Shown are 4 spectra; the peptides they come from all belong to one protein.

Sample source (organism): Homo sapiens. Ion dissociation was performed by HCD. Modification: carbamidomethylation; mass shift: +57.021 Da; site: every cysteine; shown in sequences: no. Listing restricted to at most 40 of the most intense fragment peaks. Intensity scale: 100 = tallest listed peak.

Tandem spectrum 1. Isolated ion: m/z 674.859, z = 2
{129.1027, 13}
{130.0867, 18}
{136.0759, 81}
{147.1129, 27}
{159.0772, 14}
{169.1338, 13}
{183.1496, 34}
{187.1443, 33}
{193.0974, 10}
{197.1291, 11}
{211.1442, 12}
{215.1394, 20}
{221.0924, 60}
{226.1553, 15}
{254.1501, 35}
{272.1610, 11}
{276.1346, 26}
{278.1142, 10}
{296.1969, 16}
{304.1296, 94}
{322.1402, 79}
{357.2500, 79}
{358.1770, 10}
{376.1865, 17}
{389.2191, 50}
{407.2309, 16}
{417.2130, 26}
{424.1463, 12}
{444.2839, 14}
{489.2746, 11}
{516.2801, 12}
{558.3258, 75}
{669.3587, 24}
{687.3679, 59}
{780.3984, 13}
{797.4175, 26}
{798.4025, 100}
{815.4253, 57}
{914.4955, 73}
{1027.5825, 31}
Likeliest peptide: YGTLVQEGGSPIK - 0.99
Peak identities: 147.11 is y1; 357.25 is y3; 444.28 is y4; 558.33 is y6; 687.37 is y7; 815.43 is y8; 914.50 is y9; 1027.58 is y10; 221.09 is b2; 322.14 is b3; 129.10 is y1-H2O; 130.09 is y1-NH3; 669.36 is y7-H2O; 797.42 is y8-H2O; 798.40 is y8-NH3; 304.13 is b3-H2O; 417.21 is b4-H2O; 516.28 is b5-H2O; 193.10 is a2; 159.08 is int(GT); 183.15 is int(PI-CO); 187.14 is int(TL-CO); 197.13 is int(TL-H2O); 211.14 is int(PI); 215.14 is int(TL); 254.15 is int(GTL-H2O); 272.16 is int(GTL); 136.08 is Y immonium

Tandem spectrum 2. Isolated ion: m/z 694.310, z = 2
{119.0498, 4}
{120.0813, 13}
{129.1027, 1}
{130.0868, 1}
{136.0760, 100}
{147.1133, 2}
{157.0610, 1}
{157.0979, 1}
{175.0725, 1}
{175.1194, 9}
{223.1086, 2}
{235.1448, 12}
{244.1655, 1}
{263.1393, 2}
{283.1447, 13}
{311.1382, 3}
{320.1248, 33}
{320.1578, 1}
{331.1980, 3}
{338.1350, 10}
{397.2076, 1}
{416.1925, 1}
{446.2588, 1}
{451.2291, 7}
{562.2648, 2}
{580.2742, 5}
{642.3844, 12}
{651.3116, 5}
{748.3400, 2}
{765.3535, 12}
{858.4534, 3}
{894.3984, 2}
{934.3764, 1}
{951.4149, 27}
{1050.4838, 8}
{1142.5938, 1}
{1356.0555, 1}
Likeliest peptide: SSYVGENAEFER - 0.99
Peak identities: 175.12 is y1; 451.23 is y3; 580.27 is y4; 651.31 is y5; 765.35 is y6; 894.40 is y7; 951.41 is y8; 1050.48 is y9; 175.07 is b2; 338.14 is b3; 562.26 is y4-H2O; 157.06 is b2-H2O; 320.12 is b3-H2O; 129.10 is int(VG-CO); 157.10 is int(VG); 235.14 is int(YV-CO); 263.14 is int(YV); 120.08 is F immonium; 136.08 is Y immonium

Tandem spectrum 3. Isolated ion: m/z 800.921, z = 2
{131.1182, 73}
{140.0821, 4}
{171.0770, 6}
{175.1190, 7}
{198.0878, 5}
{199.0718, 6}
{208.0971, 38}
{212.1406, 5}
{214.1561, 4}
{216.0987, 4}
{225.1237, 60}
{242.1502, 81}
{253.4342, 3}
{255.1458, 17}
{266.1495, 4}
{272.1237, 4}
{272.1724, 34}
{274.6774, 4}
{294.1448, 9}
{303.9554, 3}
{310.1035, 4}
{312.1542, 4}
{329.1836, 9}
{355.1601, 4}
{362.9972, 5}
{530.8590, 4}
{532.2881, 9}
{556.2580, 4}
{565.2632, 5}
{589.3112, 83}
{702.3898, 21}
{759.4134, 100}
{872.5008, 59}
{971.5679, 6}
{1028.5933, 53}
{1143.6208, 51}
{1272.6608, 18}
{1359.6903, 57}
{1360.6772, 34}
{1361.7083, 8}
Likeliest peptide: LQSEN(deam)GVLGLGPYPR - 0.99
Peak identities: 175.12 is y1; 272.17 is y2; 532.29 is y4; 589.31 is y5; 702.39 is y6; 759.41 is y7; 872.50 is y8; 971.57 is y9; 1028.59 is y10; 1143.62 is y11; 1272.66 is y12; 1359.69 is y13; 242.15 is b2; 329.18 is b3; 255.15 is y2-NH3; 225.12 is b2-NH3; 312.15 is b3-NH3; 214.16 is a2; 198.09 is int(QS-H2O); 216.10 is int(QS); 272.12 is int(N(deam)GV)

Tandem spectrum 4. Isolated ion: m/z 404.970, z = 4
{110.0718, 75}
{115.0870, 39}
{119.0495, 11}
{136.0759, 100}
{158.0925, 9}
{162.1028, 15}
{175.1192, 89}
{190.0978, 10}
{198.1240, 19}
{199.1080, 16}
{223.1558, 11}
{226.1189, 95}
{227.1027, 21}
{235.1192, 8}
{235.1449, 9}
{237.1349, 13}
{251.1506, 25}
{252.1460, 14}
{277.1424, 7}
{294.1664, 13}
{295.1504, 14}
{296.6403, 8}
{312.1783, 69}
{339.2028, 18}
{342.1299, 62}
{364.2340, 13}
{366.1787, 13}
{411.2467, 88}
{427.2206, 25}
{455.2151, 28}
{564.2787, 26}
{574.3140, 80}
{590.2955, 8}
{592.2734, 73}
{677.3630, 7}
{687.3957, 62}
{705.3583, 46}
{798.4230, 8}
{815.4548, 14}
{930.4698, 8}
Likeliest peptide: PEDIHIPQIYVHR - 0.99
Peak identities: 175.12 is y1; 312.18 is y2; 411.25 is y3; 574.31 is y4; 687.40 is y5; 815.45 is y6; 227.10 is b2; 342.13 is b3; 455.22 is b4; 592.27 is b5; 296.64 is b5^2+; 705.36 is b6; 930.47 is b8; 158.09 is y1-NH3; 294.17 is y2-H2O; 295.15 is y2-NH3; 798.42 is y6-NH3; 199.11 is a2; 427.22 is a4; 564.28 is a5; 677.36 is a6; 198.12 is int(PQ-CO); 223.16 is int(IH-CO); 226.12 is int(PQ); 237.13 is int(VH); 251.15 is int(IH); 339.20 is int(IPQ); 364.23 is int(IHI); 366.18 is int(DIH); 110.07 is H immonium; 136.08 is Y immonium

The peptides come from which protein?
Succinyl-CoA:3-ketoacid coenzyme A transferase 1, mitochondrial (OXCT1, P55809).

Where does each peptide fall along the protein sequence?
SSYVGENAEFER (113-124), YGTLVQEGGSPIK (161-173), PEDIHIPQIYVHR (256-268), LQSENGVLGLGPYPR (341-355).

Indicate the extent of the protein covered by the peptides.
Coverage = 53/520 residues = 10%.